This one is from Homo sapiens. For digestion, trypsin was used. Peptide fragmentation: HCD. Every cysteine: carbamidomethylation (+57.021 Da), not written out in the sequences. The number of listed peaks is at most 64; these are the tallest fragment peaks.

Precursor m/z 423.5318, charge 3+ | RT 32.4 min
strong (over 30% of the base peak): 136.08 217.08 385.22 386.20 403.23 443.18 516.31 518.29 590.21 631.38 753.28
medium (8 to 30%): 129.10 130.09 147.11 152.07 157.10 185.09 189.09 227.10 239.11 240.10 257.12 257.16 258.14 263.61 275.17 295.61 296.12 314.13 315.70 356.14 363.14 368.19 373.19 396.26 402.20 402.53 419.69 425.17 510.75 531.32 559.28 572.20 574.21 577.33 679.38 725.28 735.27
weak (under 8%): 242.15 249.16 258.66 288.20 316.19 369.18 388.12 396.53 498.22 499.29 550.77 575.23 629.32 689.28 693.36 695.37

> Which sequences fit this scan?
SPEEM(ox)YIQQK [secure]

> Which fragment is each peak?
147.11: y1+ +K, 275.17: y2+ +Q, 403.23: y3+ +Q, 516.31: y4+ +I, 258.66: y4++, 679.38: y5+ +Y, 185.09: b2+ +SP, 314.13: b3+ +E, 443.18: b4+ +E, 590.21: b5+ +M(ox), 753.28: b6+ +Y, 129.10: y1-H2O+, 130.09: y1-NH3+, 257.16: y2-H2O+, 258.14: y2-NH3+, 385.22: y3-H2O+, 386.20: y3-NH3+, 499.29: y4-NH3+, 296.12: b3-H2O+, 425.17: b4-H2O+, 572.20: b5-H2O+, 689.28: b6-CH4SO+, 735.27: b6-H2O+, 157.10: a2+, 725.28: a6+, 402.20: prec-CH4SO+++, 227.10: int PE, 242.15: int IQ, 257.12: int QQ, 356.14: int PEE, 136.08: immonium Y, 402.53: prec-CH4SO+++ iso1

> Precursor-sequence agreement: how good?
Calc. m/z 423.5324, error -1.5 ppm.

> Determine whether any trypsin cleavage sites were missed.
None were missed.

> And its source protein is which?
Beta-catenin-interacting protein 1 (CTNNBIP1, Q9NSA3), residues 10 to 19.

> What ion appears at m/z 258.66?
Ion: y4++. m/z: 258.66. Corresponds to the last 4 residues (IQQK), charge 2+.